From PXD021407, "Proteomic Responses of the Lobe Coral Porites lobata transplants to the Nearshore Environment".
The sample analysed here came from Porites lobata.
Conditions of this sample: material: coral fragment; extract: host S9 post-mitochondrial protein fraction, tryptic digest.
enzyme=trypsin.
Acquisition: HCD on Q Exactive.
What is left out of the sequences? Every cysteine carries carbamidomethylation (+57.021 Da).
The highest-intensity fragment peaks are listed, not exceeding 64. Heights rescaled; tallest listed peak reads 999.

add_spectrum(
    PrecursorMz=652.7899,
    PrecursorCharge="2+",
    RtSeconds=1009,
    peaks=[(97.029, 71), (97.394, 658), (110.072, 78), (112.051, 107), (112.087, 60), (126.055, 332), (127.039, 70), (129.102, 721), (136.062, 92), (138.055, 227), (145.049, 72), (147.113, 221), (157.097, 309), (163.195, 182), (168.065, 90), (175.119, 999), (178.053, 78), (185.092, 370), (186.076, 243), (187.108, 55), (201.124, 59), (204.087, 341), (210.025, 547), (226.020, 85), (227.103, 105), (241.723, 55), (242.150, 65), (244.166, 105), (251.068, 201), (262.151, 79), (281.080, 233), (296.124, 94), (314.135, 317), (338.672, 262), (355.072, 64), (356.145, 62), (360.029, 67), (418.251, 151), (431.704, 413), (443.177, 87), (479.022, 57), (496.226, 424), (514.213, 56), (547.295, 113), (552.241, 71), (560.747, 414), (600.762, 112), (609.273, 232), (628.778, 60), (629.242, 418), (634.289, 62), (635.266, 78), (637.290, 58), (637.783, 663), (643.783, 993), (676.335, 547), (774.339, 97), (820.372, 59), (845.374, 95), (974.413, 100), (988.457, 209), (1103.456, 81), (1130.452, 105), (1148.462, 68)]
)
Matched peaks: 175.119 y1 +R | 418.251 y3 +SR | 547.295 y4 +E | 676.335 y5 +E | 338.672 y5++ | 431.704 y7++ +AD | 496.226 y8++ +E | 560.747 y9++ +E | 609.273 y10++ +P | 185.092 b2 +SP | 314.135 b3 +E | 443.177 b4 +E | 514.213 b5 +A | 629.242 b6 +D | 1130.452 b10 | 774.339 y6-NH3 | 845.374 y7-NH3 | 974.413 y8-NH3 | 1103.456 y9-NH3 | 600.762 y10-NH3++ | 296.124 b3-H2O | 157.097 a2 | 643.783 precursor-H2O++ | 227.103 int. PE | 356.145 int. PEE | 112.087 R-NH3 immonium
Rank 1: SPEEADEESRR (0.99)
Modified residues: none; Elemental formula: C50H81N17O24; Calculated monoisotopic mass: 1303.5640 Da; From protein: Asparagine synthetase [glutamine-hydrolyzing] (PLOB_00033941, A0ABN8P4I4); Species: Porites lobata; Observed mass: 1303.565 Da; Cleavage: one end was not made by the enzyme